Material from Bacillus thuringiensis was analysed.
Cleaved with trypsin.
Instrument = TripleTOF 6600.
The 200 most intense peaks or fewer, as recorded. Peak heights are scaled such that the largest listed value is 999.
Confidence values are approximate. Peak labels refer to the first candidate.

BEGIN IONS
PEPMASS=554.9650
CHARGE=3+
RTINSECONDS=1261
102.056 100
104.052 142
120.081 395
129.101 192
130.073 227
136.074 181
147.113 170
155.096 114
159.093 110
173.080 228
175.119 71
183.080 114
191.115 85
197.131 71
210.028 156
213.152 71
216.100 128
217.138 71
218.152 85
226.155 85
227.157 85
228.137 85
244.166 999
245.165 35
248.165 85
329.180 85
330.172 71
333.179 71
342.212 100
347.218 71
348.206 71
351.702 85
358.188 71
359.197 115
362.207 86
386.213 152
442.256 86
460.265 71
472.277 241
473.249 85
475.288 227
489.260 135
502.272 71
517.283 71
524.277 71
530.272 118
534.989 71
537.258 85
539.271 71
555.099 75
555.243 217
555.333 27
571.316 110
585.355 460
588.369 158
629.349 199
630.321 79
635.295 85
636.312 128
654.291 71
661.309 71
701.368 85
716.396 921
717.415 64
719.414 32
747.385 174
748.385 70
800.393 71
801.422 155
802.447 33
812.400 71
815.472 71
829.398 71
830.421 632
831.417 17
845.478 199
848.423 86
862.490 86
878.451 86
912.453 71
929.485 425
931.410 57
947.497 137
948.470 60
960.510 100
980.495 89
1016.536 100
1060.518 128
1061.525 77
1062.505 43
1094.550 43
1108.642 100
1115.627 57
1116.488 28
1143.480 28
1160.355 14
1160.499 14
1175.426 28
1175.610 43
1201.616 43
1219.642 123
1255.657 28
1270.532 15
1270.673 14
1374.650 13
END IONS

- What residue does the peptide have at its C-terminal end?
  Lysine, i.e. K.

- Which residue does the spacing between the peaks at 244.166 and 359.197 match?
  Measured gap 115.031 versus residue mass 115.027: a match to aspartate (D).

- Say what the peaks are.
  147.113,y1
244.166,y2
359.197,y3
472.277,y4
585.355,y5
716.396,y6
815.472,y7
1016.536,y9
1115.627,y10
848.423,b8
947.497,b9
129.101,y1-H2O
226.155,y2-H2O
183.080,b2-H2O
530.272,b5-H2O
629.349,b6-H2O
830.421,b8-H2O
929.485,b9-H2O
1060.518,b10-H2O
701.368,b13-H2O^2
102.056,a1
348.206,int. PIH
104.052,imm(M)
831.417,b8-H2O M+1
1061.525,b10-H2O M+1

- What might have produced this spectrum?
  EAPIHVSNVMILDPK, 99%